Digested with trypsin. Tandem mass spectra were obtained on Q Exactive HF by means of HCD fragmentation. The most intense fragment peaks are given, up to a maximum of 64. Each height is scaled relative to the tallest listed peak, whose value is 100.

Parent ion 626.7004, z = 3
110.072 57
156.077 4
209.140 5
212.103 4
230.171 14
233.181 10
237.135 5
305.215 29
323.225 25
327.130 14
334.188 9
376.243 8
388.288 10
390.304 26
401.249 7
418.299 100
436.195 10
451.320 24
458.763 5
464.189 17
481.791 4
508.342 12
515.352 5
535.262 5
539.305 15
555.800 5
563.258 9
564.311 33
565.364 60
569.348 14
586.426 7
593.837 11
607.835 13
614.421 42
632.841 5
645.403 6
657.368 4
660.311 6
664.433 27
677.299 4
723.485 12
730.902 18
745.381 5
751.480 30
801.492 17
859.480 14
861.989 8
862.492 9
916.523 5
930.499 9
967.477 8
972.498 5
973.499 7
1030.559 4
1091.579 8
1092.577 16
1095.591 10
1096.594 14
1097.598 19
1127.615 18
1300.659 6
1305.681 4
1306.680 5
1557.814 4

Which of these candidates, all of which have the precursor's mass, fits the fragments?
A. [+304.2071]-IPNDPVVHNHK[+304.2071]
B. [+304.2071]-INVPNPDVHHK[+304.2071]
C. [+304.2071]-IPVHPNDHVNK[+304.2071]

Best fit: C
b and y ions matched: 4 for A, 3 for B and 21 for C.

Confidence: high
Fragment ions: y(1) 451.320, y(2) 565.364, y(3) 664.433, y(4) 801.492, y(4)^2 401.249, y(5) 916.523, y(5)^2 458.763, y(6) 1030.559, y(7) 1127.615, y(7)^2 564.311, y(8)^2 632.841, y(10)^2 730.902, b(1) 418.299, b(2) 515.352, b(3) 614.421, b(4) 751.480, b(4)^2 376.243, b(6)^2 481.791, b(7)^2 539.305, b(8)^2 607.835, b(9)^2 657.368, y(7)-NH3^2 555.800, a(1) 390.304, a(3) 586.426, a(4) 723.485, int VH-CO 209.140, int PN 212.103, int VH 237.135, int PND 327.130, int PVH 334.188, int HPND 464.189, int PNDHV 563.258, int PVHPND 660.311, int PNDHVN 677.299, imm H 110.072, intact tag 305.215